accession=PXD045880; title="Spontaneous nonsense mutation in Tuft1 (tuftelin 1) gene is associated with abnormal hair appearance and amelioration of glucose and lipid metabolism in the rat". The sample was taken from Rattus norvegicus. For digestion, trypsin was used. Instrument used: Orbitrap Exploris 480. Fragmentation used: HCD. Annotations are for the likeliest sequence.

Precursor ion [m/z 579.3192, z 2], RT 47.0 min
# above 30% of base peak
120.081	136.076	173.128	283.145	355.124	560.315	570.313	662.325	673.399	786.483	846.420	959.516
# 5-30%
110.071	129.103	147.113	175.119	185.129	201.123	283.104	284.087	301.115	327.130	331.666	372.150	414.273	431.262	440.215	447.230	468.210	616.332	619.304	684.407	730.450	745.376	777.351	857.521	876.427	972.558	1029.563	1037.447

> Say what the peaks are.
y1+ at 175.119, y4+ at 447.230, y5+ at 560.315, y6+ at 673.399, y7+ at 786.483, y8+ at 857.521, y10+ at 1029.563, b3+ at 301.115, b4+ at 372.150, b3-H2O+ at 283.104, b3-NH3+ at 284.087, b4-NH3+ at 355.124, b5-NH3+ at 468.210, precursor-H2O++ at 570.313, int AI at 185.129

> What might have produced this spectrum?
QGDAIIINASR
Probability: 0.99
Not ruled out: nothing close